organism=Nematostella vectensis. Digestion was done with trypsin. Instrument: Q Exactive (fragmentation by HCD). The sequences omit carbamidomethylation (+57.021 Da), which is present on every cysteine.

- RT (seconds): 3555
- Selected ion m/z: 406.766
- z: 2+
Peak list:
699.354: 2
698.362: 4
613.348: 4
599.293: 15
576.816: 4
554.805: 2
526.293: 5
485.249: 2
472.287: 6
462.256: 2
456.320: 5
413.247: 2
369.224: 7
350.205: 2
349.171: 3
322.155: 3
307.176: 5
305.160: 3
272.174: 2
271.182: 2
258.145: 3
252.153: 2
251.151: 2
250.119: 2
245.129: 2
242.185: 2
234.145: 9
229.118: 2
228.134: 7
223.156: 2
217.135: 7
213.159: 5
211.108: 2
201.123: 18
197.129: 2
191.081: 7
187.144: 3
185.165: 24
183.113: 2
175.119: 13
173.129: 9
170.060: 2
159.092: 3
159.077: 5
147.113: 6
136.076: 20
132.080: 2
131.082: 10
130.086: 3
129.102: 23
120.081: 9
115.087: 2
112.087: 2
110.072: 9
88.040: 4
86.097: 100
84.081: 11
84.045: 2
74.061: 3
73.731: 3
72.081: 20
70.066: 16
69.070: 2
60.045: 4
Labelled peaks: {"a(1)+": 60.045, "imm. P": 70.066, "imm. V": 72.081, "imm. K-NH3": 84.081, "imm. L/I": 86.097, "y(1)-H2O+": 129.102, "y(1)-NH3+": 130.086, "a(2)+": 131.082, "y(1)+": 147.113, "b(2)+": 159.077, "y(2)-H2O+": 242.185, "b(3)+": 258.145, "y(4)+": 456.320}
Hits:
#1 SAVVPVLK, 0.95
Modified residues: none
Formula: C38H69N9O10
Matched intensity: 45%
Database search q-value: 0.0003
Organism: Nematostella vectensis
Residues whose order the peaks leave open: S1-A2, P5-L7